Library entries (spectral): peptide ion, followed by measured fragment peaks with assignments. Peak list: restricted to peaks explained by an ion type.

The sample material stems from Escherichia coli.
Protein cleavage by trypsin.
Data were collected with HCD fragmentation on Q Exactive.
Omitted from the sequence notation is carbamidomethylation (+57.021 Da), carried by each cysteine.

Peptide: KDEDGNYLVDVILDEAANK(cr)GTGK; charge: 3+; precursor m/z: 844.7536
102.055 16 imm E
129.102 100 y1-18
136.076 96 imm Y
147.113 9 y1
186.088 11 AN internal
186.124 10 y2-18
187.108 14 y2-17
198.088 9 GTG-18 internal
204.135 17 y2
215.102 15 VD internal
216.098 11 GTG internal
226.119 9 b2-18
229.118 11 LD internal
245.078 9 DE internal
305.183 13 y3
311.172 9 NK(cr) internal
328.188 16 LVD internal
362.204 32 y4
558.327 21 y5
575.256 16 b10^2+
672.370 28 y6
743.406 39 y7
814.443 30 y8
822.322 26 b7
935.411 28 b8
943.487 17 y9
1034.483 14 b9
1058.512 40 y10
1149.506 52 b10
1171.596 24 y11
1248.582 29 b11
1284.685 9 y12
1361.671 12 b12
Posterior probability: 0.99

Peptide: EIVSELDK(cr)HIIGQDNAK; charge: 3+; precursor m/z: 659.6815
101.071 21 imm Q
102.055 23 a1
110.072 15 imm H
129.102 38 y1-18
130.086 17 y1-17
147.113 30 y1
215.139 100 a2
218.150 9 y2
225.123 14 b2-18
243.134 32 b2
332.191 13 y3
596.328 15 y10^2+
632.300 37 y6
653.839 10 y11^2+
710.384 13 y12^2+
745.384 33 y7
818.421 41 y14^2+
858.469 21 y8
867.949 14 y15^2+
995.522 18 y9
Posterior probability: 0.99

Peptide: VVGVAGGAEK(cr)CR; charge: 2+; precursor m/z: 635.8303
102.055 8 imm E
129.102 72 VG-28 internal
157.098 13 VG internal
171.149 82 a2
175.118 21 y1
199.144 52 b2
228.135 13 GVA internal
256.166 71 b3
327.203 15 VGVA internal
327.239 22 a4
335.150 7 y2
355.234 4 b4
531.270 15 y3
660.314 12 y4
731.351 9 y5
788.371 18 y6
828.368 4 y7-17
845.395 87 y7
916.432 100 y8
1072.521 75 y10
Posterior probability: 0.99

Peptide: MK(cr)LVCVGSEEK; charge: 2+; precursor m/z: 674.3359
104.053 61 imm M
129.102 45 y1-18
130.086 18 y1-17
147.113 38 y1
258.146 9 y2-18
276.156 11 y2
300.175 13 a2
311.142 14 b2-17
328.169 100 b2
387.190 8 y3-18
441.253 36 b3
492.230 10 y4
549.250 30 y5
648.319 19 y6
808.352 42 y7
907.419 49 y8
1020.504 59 y9
Posterior probability: 0.99

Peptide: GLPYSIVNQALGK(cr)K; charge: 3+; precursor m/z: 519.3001
101.071 27 imm Q
129.102 31 y1-18
130.086 25 y1-17
136.076 27 imm Y
143.118 100 a2
147.113 38 y1
171.113 35 b2
330.144 27 PYS-18 internal
343.234 13 y2
348.155 37 PYS internal
367.233 28 LGK(cr) internal
400.256 69 y3
461.240 32 LPYS internal
513.340 93 y4
560.311 17 PYSIV internal
584.373 45 y5
826.476 11 y7
925.537 10 y8
Posterior probability: 0.99